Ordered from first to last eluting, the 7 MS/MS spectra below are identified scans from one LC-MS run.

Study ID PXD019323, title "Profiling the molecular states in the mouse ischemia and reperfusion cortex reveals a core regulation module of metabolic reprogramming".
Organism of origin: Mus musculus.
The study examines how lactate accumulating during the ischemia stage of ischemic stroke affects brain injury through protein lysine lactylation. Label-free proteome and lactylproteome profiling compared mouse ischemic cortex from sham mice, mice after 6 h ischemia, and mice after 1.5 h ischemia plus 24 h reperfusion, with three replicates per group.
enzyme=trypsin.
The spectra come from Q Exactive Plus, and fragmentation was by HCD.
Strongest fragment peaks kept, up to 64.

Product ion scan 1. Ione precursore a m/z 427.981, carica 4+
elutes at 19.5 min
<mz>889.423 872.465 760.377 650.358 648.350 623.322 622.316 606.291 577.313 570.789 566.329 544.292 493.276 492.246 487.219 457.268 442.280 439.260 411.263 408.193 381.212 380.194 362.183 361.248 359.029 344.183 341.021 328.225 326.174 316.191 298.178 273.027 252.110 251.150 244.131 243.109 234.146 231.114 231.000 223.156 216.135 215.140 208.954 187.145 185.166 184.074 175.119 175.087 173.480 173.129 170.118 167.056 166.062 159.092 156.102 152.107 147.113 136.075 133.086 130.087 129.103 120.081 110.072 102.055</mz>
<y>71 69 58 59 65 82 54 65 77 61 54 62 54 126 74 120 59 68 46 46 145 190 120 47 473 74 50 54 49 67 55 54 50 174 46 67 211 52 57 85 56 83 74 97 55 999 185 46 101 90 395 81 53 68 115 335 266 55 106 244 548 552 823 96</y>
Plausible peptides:
  LK(hib)ELHLEHNQFSK, probability 0.85
Explained intensity: 45%
Fragment annotation: y1 at 147.113, y2 at 234.146, y3 at 381.212, y5 at 623.322, y6 at 760.377, y7 at 889.423, b2 at 328.225, b3 at 457.268, y1-H2O at 129.103, y1-NH3 at 130.087, y2-H2O at 216.135, y4-NH3 at 492.246, y5-NH3 at 606.291, b2-NH3²⁺ at 156.102, b3-H2O at 439.260, internal ELH-H2O at 362.183, internal ELH at 380.194, internal ELHL at 493.276, immonium E at 102.055, immonium H at 110.072, immonium F at 120.081

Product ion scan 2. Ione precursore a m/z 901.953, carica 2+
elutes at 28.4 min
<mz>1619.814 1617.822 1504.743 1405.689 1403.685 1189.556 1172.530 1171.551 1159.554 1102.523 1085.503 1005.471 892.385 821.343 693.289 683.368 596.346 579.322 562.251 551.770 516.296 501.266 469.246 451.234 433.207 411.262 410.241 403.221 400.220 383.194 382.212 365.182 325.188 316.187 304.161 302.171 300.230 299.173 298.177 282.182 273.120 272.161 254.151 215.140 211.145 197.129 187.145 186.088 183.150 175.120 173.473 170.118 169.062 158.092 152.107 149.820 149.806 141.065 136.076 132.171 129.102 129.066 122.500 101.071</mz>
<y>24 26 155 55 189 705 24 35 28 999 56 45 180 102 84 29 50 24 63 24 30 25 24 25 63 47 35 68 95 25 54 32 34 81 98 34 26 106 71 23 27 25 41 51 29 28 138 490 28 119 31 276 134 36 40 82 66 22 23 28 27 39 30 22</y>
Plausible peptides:
  GQLTK(hib)SPLAQMEEER, probability 0.90
Explained intensity: 80% | Source protein: Septin-7 (Septin7, O55131)
Fragment annotation: y1 at 175.120, y2 at 304.161, y3 at 433.207, y4 at 562.251, y5 at 693.289, y6 at 821.343, y7 at 892.385, y8 at 1005.471, y9 at 1102.523, y9²⁺ at 551.770, y10 at 1189.556, y11 at 1403.685, y12 at 1504.743, y13 at 1617.822, b2 at 186.088, b3 at 299.173, b4 at 400.220, y9-NH3 at 1085.503, y10-H2O at 1171.551, y10-NH3 at 1172.530, b2-NH3 at 169.062, b4-H2O at 382.212, b4-NH3 at 383.194, b5-H2O at 596.346, b6-H2O at 683.368, a2 at 158.092, internal PL-CO at 183.150, internal LT-CO at 187.145, internal LT-H2O at 197.129, internal PL at 211.145, internal LT at 215.140, internal PLA at 282.182, internal SPL at 298.177, internal K(hib)S at 302.171, internal TK(hib) at 316.187, internal TK(hib)S at 403.221, internal PLAQ at 410.241, immonium Q at 101.071

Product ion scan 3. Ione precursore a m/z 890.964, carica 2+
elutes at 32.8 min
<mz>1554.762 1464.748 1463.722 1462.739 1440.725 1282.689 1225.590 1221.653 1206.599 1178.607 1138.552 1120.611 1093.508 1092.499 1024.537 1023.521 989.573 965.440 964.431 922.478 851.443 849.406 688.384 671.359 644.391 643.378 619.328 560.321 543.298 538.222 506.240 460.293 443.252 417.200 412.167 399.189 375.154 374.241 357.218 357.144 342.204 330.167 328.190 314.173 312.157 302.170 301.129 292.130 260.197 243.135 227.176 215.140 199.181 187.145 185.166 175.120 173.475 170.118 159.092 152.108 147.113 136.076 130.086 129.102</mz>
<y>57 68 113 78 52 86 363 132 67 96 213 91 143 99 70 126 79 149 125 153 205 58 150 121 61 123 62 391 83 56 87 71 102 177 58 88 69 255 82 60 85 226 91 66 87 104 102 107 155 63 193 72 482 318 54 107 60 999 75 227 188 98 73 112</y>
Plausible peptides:
  LLDK(hib)SDTAYQWNLK, probability 0.90
Explained intensity: 52% | Source protein: Oligodendrocyte-myelin glycoprotein (Omg, Q63912)
Fragment annotation: y1 at 147.113, y2 at 260.197, y3 at 374.241, y4 at 560.321, y5 at 688.384, y6 at 851.443, y7 at 922.478, y8 at 1023.521, y9 at 1138.552, y10 at 1225.590, y12 at 1554.762, b2 at 227.176, b3 at 342.204, y1-H2O at 129.102, y1-NH3 at 130.086, y3-NH3 at 357.218, y4-NH3 at 543.298, y5-NH3 at 671.359, a2 at 199.181, internal YQ at 292.130, internal WN at 301.129, internal K(hib)S at 302.170, internal DK(hib) at 330.167, internal SDTA at 375.154, internal DK(hib)S-H2O at 399.189, internal DK(hib)S at 417.200, internal LDK(hib) at 443.252, immonium Y at 136.076, immonium W at 159.092

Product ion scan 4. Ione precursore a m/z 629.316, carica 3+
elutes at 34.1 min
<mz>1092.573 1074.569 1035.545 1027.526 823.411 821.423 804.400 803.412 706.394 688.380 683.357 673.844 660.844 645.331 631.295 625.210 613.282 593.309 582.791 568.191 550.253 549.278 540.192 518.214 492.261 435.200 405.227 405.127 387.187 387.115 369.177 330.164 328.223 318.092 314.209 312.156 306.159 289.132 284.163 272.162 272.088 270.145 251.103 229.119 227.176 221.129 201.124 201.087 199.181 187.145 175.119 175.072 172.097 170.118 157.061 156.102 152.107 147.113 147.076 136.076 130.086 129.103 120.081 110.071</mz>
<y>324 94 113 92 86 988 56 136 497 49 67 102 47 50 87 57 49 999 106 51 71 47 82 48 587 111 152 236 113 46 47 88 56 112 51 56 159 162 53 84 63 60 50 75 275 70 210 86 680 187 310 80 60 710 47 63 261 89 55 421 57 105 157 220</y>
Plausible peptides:
  ILSSDDYGK(hib)DLTSVMR, probability 0.90
Explained intensity: 68% | Source protein: Spectrin beta chain, non-erythrocytic 1 (Sptbn1, Q62261)
Fragment annotation: y1 at 175.119, y2 at 306.159, y3 at 405.227, y4 at 492.261, y5 at 593.309, y6 at 706.394, y7 at 821.423, y8 at 1035.545, y9 at 1092.573, b2 at 227.176, b3 at 314.209, b6 at 631.295, y2-NH3 at 289.132, y6-H2O at 688.380, y7-H2O at 803.412, y7-NH3 at 804.400, y9-H2O at 1074.569, b6-H2O at 613.282, a2 at 199.181, internal SS-CO at 147.076, internal SS-H2O at 157.061, internal SS at 175.072, internal LS at 201.124, internal DL at 229.119, internal GK(hib) at 272.162, internal SDD at 318.092, internal K(hib)D at 330.164, internal GK(hib)D at 387.187, internal SSDD at 405.127, internal DYGK(hib) at 550.253, immonium Y at 136.076

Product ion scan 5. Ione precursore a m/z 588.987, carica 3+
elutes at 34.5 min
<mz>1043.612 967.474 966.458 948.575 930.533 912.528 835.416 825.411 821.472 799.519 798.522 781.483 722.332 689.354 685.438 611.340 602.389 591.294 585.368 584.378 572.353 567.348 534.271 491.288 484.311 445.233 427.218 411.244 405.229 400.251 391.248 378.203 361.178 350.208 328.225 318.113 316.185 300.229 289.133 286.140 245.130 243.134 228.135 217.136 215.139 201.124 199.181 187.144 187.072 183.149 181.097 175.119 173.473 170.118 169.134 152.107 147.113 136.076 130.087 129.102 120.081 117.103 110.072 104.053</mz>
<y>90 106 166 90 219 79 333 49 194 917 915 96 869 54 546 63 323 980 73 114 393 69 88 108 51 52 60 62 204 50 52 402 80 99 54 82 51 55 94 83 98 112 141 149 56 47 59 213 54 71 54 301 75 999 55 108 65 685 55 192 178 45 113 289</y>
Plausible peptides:
  KIIETK(hib)MLMGEVMR, probability 0.90
Explained intensity: 35% | Source protein: V-type proton ATPase subunit D (Atp6v1d, P57746)
Fragment annotation: y1 at 175.119, y3 at 405.229, y4 at 534.271, y5 at 591.294, y6 at 722.332, y7 at 835.416, y8 at 966.458, b4 at 484.311, b5 at 585.368, b6²⁺ at 400.251, b7 at 930.533, b8 at 1043.612, y2-NH3 at 289.133, b3-H2O²⁺ at 169.134, b5-H2O at 567.348, b6-H2O at 781.483, b6-H2O²⁺ at 391.248, b7-H2O at 912.528, internal GEV at 286.140, internal MGE at 318.113, internal ETK(hib)-H2O at 427.218, internal ETK(hib) at 445.233, immonium M at 104.053

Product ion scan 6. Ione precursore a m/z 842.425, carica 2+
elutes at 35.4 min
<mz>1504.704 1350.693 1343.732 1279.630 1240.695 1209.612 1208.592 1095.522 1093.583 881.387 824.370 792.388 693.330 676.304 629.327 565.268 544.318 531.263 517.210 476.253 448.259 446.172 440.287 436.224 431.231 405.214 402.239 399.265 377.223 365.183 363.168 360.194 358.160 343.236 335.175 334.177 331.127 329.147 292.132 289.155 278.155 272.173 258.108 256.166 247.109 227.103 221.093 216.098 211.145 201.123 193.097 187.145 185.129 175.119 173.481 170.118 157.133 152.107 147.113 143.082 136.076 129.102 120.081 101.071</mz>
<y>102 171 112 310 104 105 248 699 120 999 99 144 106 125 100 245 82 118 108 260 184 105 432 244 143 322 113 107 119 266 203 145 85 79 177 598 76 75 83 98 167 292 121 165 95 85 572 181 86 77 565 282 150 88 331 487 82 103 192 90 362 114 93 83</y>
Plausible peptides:
  GYLAAIK(hib)GMQEASMK, probability 0.90
Explained intensity: 63%
Fragment annotation: y1 at 147.113, y2 at 278.155, y3 at 365.183, y4 at 436.224, y5 at 565.268, y6 at 693.330, y7 at 824.370, y8 at 881.387, y9 at 1095.522, y10 at 1208.592, y11 at 1279.630, y12 at 1350.693, b2 at 221.093, b3 at 334.177, b4 at 405.214, b5 at 476.253, b7²⁺ at 402.239, y1-H2O at 129.102, y6-NH3 at 676.304, a2 at 193.097, a4 at 377.223, a5 at 448.259, internal AA at 143.082, internal LA-CO at 157.133, internal LA at 185.129, internal LAA at 256.166, internal QE at 258.108, internal QEA at 329.147, internal AIK(hib) at 399.265, internal GMQE at 446.172, internal K(hib)GMQ at 531.263, immonium Q at 101.071, immonium Y at 136.076

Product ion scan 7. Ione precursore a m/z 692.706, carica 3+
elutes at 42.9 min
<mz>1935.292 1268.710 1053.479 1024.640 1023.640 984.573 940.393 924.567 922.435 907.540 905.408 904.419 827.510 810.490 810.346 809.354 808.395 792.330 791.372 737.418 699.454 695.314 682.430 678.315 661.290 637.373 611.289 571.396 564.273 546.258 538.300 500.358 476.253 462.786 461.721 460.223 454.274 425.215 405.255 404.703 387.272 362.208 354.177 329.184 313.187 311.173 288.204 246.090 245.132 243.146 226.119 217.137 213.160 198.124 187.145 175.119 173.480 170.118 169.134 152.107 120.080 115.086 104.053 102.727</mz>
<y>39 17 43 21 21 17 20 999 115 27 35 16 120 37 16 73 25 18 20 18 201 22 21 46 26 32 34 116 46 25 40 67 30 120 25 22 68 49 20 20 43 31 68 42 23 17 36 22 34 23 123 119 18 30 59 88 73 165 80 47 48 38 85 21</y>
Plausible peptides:
  IMDSFK(hib)NMVPQQALVIR, probability 0.90
Explained intensity: 77% | Source protein: Sodium/potassium-transporting ATPase subunit alpha-2 (Atp1a2, Q6PIE5)
Fragment annotation: y1 at 175.119, y2 at 288.204, y3 at 387.272, y4 at 500.358, y5 at 571.396, y6 at 699.454, y7 at 827.510, y8 at 924.567, y8²⁺ at 462.786, y9 at 1023.640, y11 at 1268.710, b2 at 245.132, b6 at 808.395, b6²⁺ at 404.703, b7 at 922.435, b7²⁺ at 461.721, b8 at 1053.479, y6-NH3 at 682.430, y7-NH3 at 810.490, y8-NH3 at 907.540, y8-NH3²⁺ at 454.274, b6-NH3 at 791.372, b7-H2O at 904.419, b7-NH3 at 905.408, a2 at 217.137, internal PQ-CO at 198.124, internal LV at 213.160, internal PQ at 226.119, internal NM at 246.090, internal QAL at 313.187, internal K(hib)N at 329.184, internal PQQ at 354.177, internal FK(hib) at 362.208, internal PQQA at 425.215, internal K(hib)NM at 460.223, internal FK(hib)N at 476.253, internal PQQAL at 538.300, internal PQQALV at 637.373, immonium M at 104.053, immonium F at 120.080, y9 13C at 1024.640